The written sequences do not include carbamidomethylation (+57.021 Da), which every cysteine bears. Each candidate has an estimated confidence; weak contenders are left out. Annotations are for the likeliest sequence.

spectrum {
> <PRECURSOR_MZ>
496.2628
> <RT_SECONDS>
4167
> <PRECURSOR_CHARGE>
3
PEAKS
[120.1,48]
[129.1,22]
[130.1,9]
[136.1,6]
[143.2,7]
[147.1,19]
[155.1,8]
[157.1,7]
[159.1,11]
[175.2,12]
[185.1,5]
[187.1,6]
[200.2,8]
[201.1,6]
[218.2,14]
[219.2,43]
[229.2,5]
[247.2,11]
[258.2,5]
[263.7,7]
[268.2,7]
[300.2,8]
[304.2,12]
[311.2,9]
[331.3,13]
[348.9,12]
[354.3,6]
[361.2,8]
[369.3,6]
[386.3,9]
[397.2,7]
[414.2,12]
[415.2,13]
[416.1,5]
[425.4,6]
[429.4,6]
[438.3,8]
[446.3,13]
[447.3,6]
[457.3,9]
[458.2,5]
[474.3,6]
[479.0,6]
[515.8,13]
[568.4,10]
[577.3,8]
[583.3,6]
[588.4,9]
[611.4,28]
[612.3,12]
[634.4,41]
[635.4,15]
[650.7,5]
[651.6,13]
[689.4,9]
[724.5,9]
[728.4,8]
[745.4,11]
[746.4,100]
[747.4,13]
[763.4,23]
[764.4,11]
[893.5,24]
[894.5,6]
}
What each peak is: 147.1 -> y1; 218.2 -> y2; 331.3 -> y3; 446.3 -> y4; 577.3 -> y5; 634.4 -> y6; 763.4 -> y7; 515.8 -> y10^2; 136.1 -> b3^2; 457.3 -> b4; 229.2 -> b4^2; 611.4 -> b6; 724.5 -> b7; 129.1 -> y1-H2O; 745.4 -> y7-H2O; 893.5 -> b9-NH3; 159.1 -> imm W; 612.3 -> b6 isotope; 764.4 -> y7 isotope; 894.5 -> b9-NH3 isotope
Top candidate: AKAWPGLEGMDLAK
Estimated confidence: confident
Molecular formula: C67H107N17O19S
Precursor error: +1.1 ppm
Matched intensity: 36%
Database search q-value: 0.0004
Protein match: Carbamoyl phosphate synthase small chain (carA, A0ABU5LNE7)
Precursor neutral mass: 1485.767 Da

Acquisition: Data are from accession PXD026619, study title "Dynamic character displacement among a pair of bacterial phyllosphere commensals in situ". Species in the dataset: Rhizobium sp. Leaf68 and Sphingomonas sp. Leaf257. The protease used was trypsin. Instrument: Orbitrap Fusion (fragmentation by HCD). Low-resolution MS/MS; allow 0.5 m/z on fragment masses.